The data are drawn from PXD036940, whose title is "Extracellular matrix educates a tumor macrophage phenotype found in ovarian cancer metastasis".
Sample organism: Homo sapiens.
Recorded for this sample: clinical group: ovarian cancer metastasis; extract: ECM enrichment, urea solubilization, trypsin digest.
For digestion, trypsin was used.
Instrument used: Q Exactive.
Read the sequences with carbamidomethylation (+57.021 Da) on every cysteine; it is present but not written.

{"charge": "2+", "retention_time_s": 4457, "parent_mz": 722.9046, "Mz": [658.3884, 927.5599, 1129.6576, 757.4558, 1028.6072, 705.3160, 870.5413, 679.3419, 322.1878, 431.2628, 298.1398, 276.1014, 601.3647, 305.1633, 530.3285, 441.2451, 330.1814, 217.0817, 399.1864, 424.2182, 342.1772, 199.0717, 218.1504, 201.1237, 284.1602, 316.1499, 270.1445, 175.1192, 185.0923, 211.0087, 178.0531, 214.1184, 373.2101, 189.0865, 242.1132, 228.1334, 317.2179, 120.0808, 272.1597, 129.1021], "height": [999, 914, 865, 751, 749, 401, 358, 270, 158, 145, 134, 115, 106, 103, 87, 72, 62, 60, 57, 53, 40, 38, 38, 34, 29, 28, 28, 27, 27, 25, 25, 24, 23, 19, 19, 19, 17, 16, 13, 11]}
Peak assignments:
* 218.1504 = y2
* 317.2179 = y3
* 431.2628 = y4
* 530.3285 = y5
* 601.3647 = y6
* 658.3884 = y7
* 757.4558 = y8
* 870.5413 = y9
* 927.5599 = y10
* 1028.6072 = y11
* 1129.6576 = y12
* 217.0817 = b2
* 316.1499 = b3
* 129.1021 = y1-H2O
* 201.1237 = y2-NH3
* 199.0717 = b2-H2O
* 298.1398 = b3-H2O
* 399.1864 = b4-H2O
* 189.0865 = a2
* 214.1184 = internal-VN
* 228.1334 = internal-VGA
* 272.1597 = internal-TGL
* 342.1772 = internal-GAVN
* 373.2101 = internal-TTGL
Ranked matches: {"DTVTTGLVGAVNVAK": "99%"}
Calculated monoisotopic mass: 1443.7933 Da
Error: +0.9 ppm
Intensity explained: 79%
Bond coverage: 12 of 14
Protein: Perilipin-4 (PLIN4, Q96Q06)
Position in protein: 599-613